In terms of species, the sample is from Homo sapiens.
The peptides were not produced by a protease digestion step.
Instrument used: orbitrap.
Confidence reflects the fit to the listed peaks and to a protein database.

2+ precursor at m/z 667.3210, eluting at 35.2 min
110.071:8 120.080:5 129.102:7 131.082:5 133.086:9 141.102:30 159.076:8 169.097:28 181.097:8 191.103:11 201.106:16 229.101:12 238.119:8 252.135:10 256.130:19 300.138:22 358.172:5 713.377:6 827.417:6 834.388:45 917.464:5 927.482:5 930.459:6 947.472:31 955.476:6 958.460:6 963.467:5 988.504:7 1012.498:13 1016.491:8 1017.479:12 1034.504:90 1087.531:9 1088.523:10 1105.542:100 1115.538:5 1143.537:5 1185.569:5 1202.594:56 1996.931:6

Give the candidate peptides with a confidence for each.
MPASLGRMNQGTA
Confidence: firm, 99%

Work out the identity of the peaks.
191.103 is y2, 834.388 is y8, 947.472 is y9, 1034.504 is y10, 1105.542 is y11, 1202.594 is y12, 229.101 is b2, 300.138 is b3, 713.377 is b7, 958.460 is b9, 1143.537 is b11, 358.172 is y4-H2O, 1016.491 is y10-H2O, 1017.479 is y10-NH3, 1087.531 is y11-H2O, 1088.523 is y11-NH3, 1185.569 is y12-NH3, 201.106 is a2, 930.459 is a9, 1115.538 is a11, 131.082 is int AS-CO, 141.102 is int PA-CO, 159.076 is int AS, 169.097 is int PA, 238.119 is int PAS-H2O, 256.130 is int PAS

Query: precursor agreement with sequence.
We calculate m/z 667.3212, so the error is -0.3 ppm.

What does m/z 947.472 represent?
The m/z 947.472 peak is y9, meaning the last 9 residues (LGRMNQGTA), charge 1+.

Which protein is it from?
Matrin-3 (MATR3, P43243), residues 38 to 50.

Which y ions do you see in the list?
y2, y8, y9, y10, y11 and y12.